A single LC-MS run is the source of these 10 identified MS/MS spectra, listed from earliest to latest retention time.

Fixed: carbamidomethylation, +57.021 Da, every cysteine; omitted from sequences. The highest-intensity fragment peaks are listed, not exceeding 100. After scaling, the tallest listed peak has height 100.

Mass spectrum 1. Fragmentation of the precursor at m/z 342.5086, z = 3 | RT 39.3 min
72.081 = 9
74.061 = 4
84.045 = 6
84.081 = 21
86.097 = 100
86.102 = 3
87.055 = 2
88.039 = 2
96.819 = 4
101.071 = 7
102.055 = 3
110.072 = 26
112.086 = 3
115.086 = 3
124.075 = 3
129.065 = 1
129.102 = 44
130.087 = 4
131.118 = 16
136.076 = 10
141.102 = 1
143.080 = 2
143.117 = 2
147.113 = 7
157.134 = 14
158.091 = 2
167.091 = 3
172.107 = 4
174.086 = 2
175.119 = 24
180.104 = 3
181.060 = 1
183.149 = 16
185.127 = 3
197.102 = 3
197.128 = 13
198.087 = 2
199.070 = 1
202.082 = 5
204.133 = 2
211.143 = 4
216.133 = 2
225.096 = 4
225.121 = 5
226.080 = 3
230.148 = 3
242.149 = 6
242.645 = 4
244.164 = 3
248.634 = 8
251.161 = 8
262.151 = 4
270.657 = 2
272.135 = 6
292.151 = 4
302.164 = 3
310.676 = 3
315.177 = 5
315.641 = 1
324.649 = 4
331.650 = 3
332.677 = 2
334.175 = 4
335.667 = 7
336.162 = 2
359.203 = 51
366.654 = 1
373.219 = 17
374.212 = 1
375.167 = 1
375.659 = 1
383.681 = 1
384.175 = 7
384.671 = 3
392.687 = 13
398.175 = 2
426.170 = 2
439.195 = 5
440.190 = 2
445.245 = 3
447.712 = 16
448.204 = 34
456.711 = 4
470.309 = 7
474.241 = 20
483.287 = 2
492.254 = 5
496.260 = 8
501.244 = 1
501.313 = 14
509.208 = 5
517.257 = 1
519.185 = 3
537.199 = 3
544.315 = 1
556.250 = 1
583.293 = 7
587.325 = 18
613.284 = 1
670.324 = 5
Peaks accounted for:
mz,ion
175.12,y1 +R
262.15,y2 +S
359.20,y3 +P
180.10,y3++
496.26,y4 +H
248.63,y4++
583.29,y5 +S
292.15,y5++
670.32,y6 +S
335.67,y6++
392.69,y7++ +N
456.71,y8++ +Q
242.15,b2 +LQ
158.09,y1-NH3
383.68,y7-H2O++
384.18,y7-NH3++
447.71,y8-H2O++
448.20,y8-NH3++
225.12,b2-NH3
174.09,internal NS-CO
197.10,internal SH-CO
202.08,internal NS
225.10,internal SH
426.17,internal NSSH
84.05,immonium Q-NH3
86.10,immonium L/I
87.06,immonium N
101.07,immonium Q
110.07,immonium H
112.09,immonium R-NH3
Top candidate: LQNSSHPSR (99%)
Mods: none; Calculated mass: 1024.5050 Da; Explained intensity: 49%; Stretches of unproven order: none

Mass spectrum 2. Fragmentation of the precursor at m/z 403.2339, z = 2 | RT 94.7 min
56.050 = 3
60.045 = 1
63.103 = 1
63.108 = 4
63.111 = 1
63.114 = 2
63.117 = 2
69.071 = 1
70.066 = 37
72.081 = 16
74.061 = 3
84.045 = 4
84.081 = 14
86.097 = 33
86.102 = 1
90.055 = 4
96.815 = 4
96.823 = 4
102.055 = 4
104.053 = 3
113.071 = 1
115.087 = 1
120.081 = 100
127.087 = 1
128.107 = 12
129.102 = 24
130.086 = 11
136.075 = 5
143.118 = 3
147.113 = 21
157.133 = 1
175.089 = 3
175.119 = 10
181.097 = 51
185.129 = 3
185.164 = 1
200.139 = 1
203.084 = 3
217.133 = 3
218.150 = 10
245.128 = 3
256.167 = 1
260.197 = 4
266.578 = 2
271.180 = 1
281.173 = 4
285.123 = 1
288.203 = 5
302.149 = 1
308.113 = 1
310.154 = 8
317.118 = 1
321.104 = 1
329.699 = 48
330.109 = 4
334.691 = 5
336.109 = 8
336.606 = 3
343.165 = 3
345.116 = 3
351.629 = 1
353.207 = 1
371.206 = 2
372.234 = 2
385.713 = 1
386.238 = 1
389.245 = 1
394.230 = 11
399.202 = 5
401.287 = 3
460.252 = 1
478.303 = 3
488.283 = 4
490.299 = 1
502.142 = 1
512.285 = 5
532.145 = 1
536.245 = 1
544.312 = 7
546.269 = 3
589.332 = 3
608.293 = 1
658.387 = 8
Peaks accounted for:
mz,ion
175.12,y1 +R
288.20,y2 +L
490.30,y4 +TT
203.08,b2 +MA
399.20,b4-H2O
175.09,a2
394.23,parent-H2O++
74.06,immonium T
86.10,immonium L/I
104.05,immonium M
Top candidate: MALTTLR (90%)
Mods: none; Calculated mass: 804.4528 Da; Explained intensity: 13%; Stretches of unproven order: M1-A2

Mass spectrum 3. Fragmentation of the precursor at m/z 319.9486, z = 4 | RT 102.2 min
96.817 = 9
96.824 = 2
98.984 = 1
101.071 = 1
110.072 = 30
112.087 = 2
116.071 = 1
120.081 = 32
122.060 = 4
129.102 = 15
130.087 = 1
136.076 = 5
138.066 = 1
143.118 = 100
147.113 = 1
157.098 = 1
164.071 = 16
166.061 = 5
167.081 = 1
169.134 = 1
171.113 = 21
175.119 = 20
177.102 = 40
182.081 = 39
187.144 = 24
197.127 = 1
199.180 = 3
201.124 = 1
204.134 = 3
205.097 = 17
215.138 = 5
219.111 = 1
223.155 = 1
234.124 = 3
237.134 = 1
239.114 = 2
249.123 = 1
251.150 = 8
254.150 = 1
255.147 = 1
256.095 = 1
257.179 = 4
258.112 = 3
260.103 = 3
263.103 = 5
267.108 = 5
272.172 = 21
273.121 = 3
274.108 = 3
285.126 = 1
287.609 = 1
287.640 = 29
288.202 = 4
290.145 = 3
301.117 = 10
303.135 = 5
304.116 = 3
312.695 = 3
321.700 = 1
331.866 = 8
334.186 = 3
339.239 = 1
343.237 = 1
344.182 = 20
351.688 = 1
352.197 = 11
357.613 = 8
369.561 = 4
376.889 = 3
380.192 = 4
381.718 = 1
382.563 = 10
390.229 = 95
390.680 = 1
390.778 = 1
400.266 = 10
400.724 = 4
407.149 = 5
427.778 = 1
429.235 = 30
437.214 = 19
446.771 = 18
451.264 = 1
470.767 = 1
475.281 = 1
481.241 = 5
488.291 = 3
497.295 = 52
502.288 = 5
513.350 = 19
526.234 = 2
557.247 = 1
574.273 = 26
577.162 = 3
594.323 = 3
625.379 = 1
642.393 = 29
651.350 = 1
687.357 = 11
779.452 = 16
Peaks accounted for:
mz,ion
175.12,y1 +R
272.17,y2 +P
400.27,y3 +K
513.35,y4 +I
257.18,y4++
642.39,y5 +E
321.70,y5++
779.45,y6 +H
390.23,y6++
446.77,y7++ +I
497.30,y8++ +T
331.87,y8+++
369.56,y9+++ +L
171.11,b2 +LG
255.15,y2-NH3
312.70,y5-H2O++
381.72,y6-NH3++
488.29,y8-H2O++
143.12,a2
187.14,internal LT-CO
197.13,internal LT-H2O
215.14,internal LT
223.16,internal IH-CO
239.11,internal HE-CO
251.15,internal IH
267.11,internal HE
334.19,internal TIH-H2O
339.24,internal IKP
352.20,internal TIH
380.19,internal IHE
481.24,internal TIHE
110.07,immonium H
112.09,immonium R-NH3
Top candidate: LGLTIHEIKPR (99%)
Mods: none; Calculated mass: 1275.7663 Da; Explained intensity: 54%; Stretches of unproven order: L1-G2

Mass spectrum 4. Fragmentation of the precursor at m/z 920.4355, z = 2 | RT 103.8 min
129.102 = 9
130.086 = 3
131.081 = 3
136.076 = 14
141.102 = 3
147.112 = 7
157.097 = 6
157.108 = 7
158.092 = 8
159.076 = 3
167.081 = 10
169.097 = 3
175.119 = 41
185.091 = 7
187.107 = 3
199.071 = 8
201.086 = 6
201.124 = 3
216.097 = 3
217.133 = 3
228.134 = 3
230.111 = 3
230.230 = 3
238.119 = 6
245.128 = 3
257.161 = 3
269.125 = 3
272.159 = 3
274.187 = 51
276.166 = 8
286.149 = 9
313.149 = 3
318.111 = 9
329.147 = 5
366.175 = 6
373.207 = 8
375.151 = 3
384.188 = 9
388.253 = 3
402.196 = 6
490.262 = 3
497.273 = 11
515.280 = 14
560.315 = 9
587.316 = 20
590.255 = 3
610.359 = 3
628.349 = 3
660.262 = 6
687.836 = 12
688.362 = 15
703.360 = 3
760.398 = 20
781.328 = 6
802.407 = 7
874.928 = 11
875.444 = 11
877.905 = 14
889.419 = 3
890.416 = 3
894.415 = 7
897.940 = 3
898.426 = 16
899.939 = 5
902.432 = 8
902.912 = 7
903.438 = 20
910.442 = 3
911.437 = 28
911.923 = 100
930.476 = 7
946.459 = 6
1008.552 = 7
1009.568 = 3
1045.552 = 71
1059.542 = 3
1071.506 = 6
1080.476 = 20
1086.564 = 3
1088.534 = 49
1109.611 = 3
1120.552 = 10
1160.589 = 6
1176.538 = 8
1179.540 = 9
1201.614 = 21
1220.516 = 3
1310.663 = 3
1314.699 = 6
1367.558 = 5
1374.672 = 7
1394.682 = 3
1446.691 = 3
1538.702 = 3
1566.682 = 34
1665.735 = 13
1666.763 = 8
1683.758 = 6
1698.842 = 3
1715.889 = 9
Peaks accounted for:
mz,ion
175.12,y1 +R
274.19,y2 +V
490.26,y4 +SE
760.40,y7 +VGN
946.46,y9 +GE
1059.54,y10 +L
1160.59,y11 +T
1394.68,y13 +YA
1683.76,y15 +EC
286.15,b2 +RE
781.33,b6
894.42,b7 +L
1080.48,b9 +GE
1179.54,b10 +V
1566.68,b14
1665.74,b15 +V
157.11,y1-H2O
158.09,y1-NH3
257.16,y2-NH3
269.13,b2-NH3
911.44,parent-H2O++
911.92,parent-NH3++
272.16,internal TLG
136.08,immonium Y
Top candidate: RECYATLGEVGNSEVR (99%)
Mods: only the fixed ones; Calculated mass: 1838.8581 Da; Explained intensity: 40%; Stretches of unproven order: Y4-A5, G8-E9, G11-N12, S13-E14

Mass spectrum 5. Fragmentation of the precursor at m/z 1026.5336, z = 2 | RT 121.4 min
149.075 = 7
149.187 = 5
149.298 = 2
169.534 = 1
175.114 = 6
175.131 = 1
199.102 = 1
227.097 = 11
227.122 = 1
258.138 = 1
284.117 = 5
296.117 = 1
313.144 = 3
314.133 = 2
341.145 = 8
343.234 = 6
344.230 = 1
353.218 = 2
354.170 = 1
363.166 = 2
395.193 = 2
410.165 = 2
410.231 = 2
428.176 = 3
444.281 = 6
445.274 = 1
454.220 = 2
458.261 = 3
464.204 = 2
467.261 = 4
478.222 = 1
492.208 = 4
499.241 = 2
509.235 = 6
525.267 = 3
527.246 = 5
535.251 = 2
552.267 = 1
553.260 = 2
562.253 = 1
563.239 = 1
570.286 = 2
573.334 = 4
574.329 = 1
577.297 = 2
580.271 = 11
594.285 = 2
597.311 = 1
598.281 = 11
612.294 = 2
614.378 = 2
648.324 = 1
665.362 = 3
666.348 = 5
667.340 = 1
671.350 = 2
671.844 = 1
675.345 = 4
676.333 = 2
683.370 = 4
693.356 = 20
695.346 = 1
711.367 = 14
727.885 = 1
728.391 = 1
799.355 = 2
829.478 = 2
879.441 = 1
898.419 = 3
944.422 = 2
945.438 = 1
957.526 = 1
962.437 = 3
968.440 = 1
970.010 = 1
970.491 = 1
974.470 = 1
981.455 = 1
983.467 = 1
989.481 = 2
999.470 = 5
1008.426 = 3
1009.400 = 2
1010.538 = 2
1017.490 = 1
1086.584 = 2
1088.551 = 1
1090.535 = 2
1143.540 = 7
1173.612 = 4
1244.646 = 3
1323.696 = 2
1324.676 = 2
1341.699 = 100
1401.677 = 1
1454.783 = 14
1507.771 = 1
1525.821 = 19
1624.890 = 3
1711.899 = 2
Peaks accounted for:
mz,ion
343.23,y3 +PVK
444.28,y4 +T
829.48,y8
957.53,y9 +Q
1086.58,y10 +E
1173.61,y11 +S
1244.65,y12 +A
1341.70,y13 +P
671.35,y13++
1454.78,y14 +L
1525.82,y15 +A
1624.89,y16 +V
341.15,b4
428.18,b5 +S
527.25,b6 +V
598.28,b7 +A
711.37,b8 +L
1323.70,y13-H2O
1324.68,y13-NH3
410.17,b5-H2O
509.24,b6-H2O
580.27,b7-H2O
693.36,b8-H2O
570.29,a7
683.37,a8
314.13,internal PES
353.22,internal ALPA
Top candidate: GGPESVALPASEQSQAVTPVK (99%)
Mods: none; Calculated mass: 2051.0535 Da; Explained intensity: 60%; Stretches of unproven order: G1-E4, S14-V17, P19-K21

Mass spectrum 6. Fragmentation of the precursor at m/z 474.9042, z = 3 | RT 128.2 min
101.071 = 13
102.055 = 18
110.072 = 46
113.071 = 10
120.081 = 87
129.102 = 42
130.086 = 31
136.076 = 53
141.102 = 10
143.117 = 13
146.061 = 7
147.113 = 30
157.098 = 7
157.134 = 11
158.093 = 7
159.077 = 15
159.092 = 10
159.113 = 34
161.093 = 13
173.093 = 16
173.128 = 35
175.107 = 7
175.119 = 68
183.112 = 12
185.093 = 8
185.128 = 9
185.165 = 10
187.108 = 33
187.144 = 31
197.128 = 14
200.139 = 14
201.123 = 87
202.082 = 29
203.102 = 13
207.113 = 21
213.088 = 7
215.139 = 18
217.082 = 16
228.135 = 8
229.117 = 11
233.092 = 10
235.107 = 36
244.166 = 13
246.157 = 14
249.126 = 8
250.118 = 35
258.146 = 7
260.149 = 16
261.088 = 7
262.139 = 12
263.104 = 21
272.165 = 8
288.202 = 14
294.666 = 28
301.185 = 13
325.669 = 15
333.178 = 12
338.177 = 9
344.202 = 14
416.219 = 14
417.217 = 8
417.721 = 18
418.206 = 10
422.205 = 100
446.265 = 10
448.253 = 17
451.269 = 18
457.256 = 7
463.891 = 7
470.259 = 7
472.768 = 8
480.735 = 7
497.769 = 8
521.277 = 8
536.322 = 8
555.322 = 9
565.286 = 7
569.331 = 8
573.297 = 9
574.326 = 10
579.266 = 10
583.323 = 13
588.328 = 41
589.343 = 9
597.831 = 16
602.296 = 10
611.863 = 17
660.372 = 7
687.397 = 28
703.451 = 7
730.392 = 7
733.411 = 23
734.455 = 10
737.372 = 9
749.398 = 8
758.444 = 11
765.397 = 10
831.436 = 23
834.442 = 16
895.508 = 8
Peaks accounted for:
mz,ion
147.11,y1 +K
262.14,y2 +D
333.18,y3 +A
446.27,y4 +L
583.32,y5 +H
730.39,y6 +F
831.44,y7 +T
416.22,y7++
472.77,y8++ +I
573.30,y10++ +SN
129.10,y1-H2O
130.09,y1-NH3
521.28,y9-NH3++
261.09,b2-NH3
250.12,a2
110.07,immonium H
120.08,immonium F
136.08,immonium Y
Top candidate: NYSNITFHLADK (99%)
Mods: none; Calculated mass: 1421.6939 Da; Explained intensity: 25%; Stretches of unproven order: N1-Y2, S3-N4

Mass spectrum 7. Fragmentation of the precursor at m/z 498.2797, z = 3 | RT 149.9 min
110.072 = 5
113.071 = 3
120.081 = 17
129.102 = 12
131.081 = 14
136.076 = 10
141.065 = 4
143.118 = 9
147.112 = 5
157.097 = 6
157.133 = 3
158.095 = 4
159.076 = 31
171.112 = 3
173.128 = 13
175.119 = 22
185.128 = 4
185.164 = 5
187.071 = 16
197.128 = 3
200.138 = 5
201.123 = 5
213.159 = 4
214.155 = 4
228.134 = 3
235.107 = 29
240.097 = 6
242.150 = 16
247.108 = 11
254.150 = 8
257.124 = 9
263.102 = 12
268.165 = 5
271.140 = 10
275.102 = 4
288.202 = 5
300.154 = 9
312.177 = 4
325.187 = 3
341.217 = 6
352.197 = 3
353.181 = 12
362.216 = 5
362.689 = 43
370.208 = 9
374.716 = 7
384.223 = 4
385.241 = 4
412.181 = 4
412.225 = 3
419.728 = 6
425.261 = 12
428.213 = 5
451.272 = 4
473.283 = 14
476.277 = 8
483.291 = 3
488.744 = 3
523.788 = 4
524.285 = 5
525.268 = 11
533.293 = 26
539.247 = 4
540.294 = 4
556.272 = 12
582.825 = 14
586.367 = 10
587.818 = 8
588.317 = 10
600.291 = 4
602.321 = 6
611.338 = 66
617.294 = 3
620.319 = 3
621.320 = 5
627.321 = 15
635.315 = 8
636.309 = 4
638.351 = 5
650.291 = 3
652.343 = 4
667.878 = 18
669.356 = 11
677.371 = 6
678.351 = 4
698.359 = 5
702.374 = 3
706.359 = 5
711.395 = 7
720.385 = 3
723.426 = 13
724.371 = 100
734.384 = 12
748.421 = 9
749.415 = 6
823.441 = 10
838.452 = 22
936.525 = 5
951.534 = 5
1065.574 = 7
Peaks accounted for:
mz,ion
175.12,y1 +R
288.20,y2 +I
473.28,y4 +AN
586.37,y5 +I
723.43,y6 +H
362.22,y6++
838.45,y7 +D
419.73,y7++
951.53,y8 +I
1065.57,y9 +N
533.29,y9++
582.83,y10++ +V
611.34,y11++ +G
667.88,y12++ +L
711.40,y13++ +S
159.08,b2 +AS
158.10,y1-NH3
141.07,b2-H2O
254.15,b3-H2O
524.29,b6-H2O
525.27,b6-NH3
638.35,b7-NH3
131.08,a2
271.14,internal GVN
384.22,internal LGVN
110.07,immonium H
Top candidate: ASLGVNIDHIANIR (99%)
Mods: none; Calculated mass: 1491.8158 Da; Explained intensity: 35%; Stretches of unproven order: A11-N12
Probably mixed in: DALQQLVPSDLHR [z=3] - b2 187.07, b3 300.15, y2 312.18, y3 425.26, b4 428.21, b5 556.27, y5 627.32, b6 669.36, y6 724.37, y7 823.44, y8 936.53

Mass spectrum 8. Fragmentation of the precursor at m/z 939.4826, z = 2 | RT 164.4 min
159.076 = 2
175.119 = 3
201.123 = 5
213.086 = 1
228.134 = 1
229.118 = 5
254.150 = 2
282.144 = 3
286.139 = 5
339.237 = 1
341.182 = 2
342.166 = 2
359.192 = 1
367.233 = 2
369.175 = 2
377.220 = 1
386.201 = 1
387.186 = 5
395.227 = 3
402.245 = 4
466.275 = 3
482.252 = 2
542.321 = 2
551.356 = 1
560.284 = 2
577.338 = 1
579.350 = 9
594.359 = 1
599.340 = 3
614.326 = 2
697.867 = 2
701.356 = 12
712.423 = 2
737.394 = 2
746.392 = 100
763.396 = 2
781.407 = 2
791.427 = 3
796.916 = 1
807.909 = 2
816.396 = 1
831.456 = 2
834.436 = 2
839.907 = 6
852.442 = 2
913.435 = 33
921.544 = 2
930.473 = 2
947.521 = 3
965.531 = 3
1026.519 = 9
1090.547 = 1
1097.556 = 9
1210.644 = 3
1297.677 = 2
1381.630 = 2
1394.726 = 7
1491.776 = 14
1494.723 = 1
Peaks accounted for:
mz,ion
175.12,y1 +R
402.25,y3 +QV
614.33,y5 +PD
701.36,y6 +S
913.44,y8 +PD
1026.52,y9 +L
1097.56,y10 +A
1210.64,y11 +L
1297.68,y12 +S
1394.73,y13 +P
697.87,y13++
1491.78,y14 +P
746.39,y14++
796.92,y15++ +T
229.12,b2 +DL
286.14,b3 +G
387.19,b4 +T
781.41,b8
852.44,b9 +A
965.53,b10 +L
737.39,y14-H2O++
369.18,b4-H2O
763.40,b8-H2O
834.44,b9-H2O
947.52,b10-H2O
201.12,a2
359.19,a4
930.47,parent-H2O++
159.08,internal GT
213.09,internal PD
228.13,internal QV
282.14,internal PPS
395.23,internal PPSL
579.35,internal PPSLAL
Top candidate: DLGTPPSLALPDSPDQVR (99%)
Mods: none; Calculated mass: 1876.9531 Da; Explained intensity: 84%; Stretches of unproven order: D1-L2, P11-D12, P14-D15, Q16-V17

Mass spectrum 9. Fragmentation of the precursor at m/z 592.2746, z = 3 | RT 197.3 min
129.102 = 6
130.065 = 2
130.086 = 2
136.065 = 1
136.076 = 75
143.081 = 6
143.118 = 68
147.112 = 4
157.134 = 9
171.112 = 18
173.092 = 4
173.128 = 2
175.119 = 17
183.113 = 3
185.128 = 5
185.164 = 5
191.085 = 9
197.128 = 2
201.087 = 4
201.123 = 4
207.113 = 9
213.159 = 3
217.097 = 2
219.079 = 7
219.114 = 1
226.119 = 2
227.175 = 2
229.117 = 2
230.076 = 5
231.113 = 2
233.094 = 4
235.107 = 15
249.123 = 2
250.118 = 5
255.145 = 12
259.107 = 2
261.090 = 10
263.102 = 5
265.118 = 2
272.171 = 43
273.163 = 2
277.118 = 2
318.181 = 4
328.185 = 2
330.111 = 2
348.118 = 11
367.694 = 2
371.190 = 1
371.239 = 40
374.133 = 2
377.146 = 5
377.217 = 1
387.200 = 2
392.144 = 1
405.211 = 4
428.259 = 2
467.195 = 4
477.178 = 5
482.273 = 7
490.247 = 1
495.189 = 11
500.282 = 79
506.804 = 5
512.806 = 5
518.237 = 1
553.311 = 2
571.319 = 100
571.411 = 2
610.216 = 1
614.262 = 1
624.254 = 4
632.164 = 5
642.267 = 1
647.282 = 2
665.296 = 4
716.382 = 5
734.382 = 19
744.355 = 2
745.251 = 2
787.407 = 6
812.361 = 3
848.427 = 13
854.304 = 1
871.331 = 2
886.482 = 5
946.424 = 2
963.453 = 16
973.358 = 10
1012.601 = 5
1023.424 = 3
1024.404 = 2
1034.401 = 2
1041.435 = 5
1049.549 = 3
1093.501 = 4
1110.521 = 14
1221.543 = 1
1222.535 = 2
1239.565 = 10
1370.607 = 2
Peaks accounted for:
mz,ion
175.12,y1 +R
272.17,y2 +P
371.24,y3 +V
500.28,y4 +E
571.32,y5 +A
734.38,y6 +Y
367.69,y6++
848.43,y7 +N
963.45,y8 +D
1110.52,y9 +F
1239.57,y10 +E
1370.61,y11 +M
171.11,b2 +GI
318.18,b3 +F
405.21,b4 +S
665.30,b6 +ME
812.36,b7 +F
1041.44,b9 +DN
255.15,y2-NH3
482.27,y4-H2O
553.31,y5-H2O
946.42,y8-NH3
1093.50,y9-NH3
1221.54,y10-H2O
1222.54,y10-NH3
387.20,b4-H2O
647.28,b6-H2O
1023.42,b9-H2O
1024.40,b9-NH3
143.12,a2
377.22,a4
173.09,internal AE-CO
191.09,internal SM-CO
197.13,internal VP
201.09,internal AE
201.12,internal EV-CO
207.11,internal FS-CO
217.10,internal FS-H2O
219.08,internal SM
229.12,internal EV
230.08,internal DN
233.09,internal ME-CO
235.11,internal FS
249.12,internal EF-CO
259.11,internal EF-H2O
261.09,internal ME
263.10,internal FD
277.12,internal EF
374.13,internal EFD-H2O
377.15,internal FDN
392.14,internal EFD
495.19,internal FSME
136.08,immonium Y
Top candidate: GIFSMEFDNYAEVPR (99%)
Mods: none; Calculated mass: 1773.8032 Da; Explained intensity: 81%; Stretches of unproven order: G1-I2

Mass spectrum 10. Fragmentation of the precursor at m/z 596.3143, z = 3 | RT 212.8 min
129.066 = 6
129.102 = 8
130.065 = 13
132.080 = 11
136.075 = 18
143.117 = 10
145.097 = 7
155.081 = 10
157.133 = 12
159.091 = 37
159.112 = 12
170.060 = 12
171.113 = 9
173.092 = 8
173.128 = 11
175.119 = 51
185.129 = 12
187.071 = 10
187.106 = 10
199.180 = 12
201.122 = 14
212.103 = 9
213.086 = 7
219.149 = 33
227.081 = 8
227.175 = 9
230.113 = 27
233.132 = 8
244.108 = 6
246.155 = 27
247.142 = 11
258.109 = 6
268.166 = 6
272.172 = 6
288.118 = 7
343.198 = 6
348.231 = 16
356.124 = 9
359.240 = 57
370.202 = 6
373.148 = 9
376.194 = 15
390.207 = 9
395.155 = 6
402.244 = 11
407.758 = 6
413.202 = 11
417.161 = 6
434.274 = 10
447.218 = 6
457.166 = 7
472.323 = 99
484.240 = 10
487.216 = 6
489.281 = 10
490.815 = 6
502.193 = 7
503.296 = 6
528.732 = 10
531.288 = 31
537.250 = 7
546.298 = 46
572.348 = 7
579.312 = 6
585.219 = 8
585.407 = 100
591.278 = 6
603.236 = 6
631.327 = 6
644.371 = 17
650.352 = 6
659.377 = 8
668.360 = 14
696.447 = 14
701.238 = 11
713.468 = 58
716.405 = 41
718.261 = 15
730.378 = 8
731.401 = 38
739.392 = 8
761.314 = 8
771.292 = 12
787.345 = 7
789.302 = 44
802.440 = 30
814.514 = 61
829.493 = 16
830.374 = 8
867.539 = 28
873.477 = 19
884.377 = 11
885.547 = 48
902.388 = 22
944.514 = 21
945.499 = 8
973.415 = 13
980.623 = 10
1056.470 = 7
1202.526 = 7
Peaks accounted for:
mz,ion
175.12,y1 +R
246.16,y2 +A
359.24,y3 +L
472.32,y4 +L
585.41,y5 +L
713.47,y6 +Q
814.51,y7 +T
407.76,y7++
885.55,y8 +A
244.11,b2 +WG
373.15,b3 +E
502.19,b4 +E
603.24,b5 +T
718.26,b6 +D
789.30,b7 +A
902.39,b8 +L
973.42,b9 +A
1202.53,b11 +TQ
696.45,y6-NH3
867.54,y8-H2O
434.27,y8-H2O++
980.62,y9-H2O
490.82,y9-H2O++
771.29,b7-H2O
884.38,b8-H2O
1056.47,b10-H2O
145.10,internal AT-CO
155.08,internal AT-H2O
157.13,internal AL-CO
173.09,internal AT
185.13,internal AL
187.07,internal GE
199.18,internal LL-CO
212.10,internal TQ-H2O
227.18,internal LL
230.11,internal TQ
288.12,internal TDA
343.20,internal TQL
417.16,internal GEET
159.09,immonium W
Top candidate: WGEETDALATQLLLAR (99%)
Mods: none; Calculated mass: 1785.9261 Da; Explained intensity: 55%; Stretches of unproven order: W1-G2

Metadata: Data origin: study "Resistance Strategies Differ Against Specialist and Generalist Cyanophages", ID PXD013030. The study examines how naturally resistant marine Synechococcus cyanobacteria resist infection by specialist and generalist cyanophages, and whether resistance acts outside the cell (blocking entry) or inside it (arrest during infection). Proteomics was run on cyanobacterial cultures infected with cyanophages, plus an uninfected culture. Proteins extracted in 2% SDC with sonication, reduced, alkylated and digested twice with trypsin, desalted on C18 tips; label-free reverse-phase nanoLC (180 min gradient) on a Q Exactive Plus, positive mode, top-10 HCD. Sample conditions: organism: Synechococcus; treatment: uninfected. Cleaved with trypsin. Peptides were fragmented with HCD.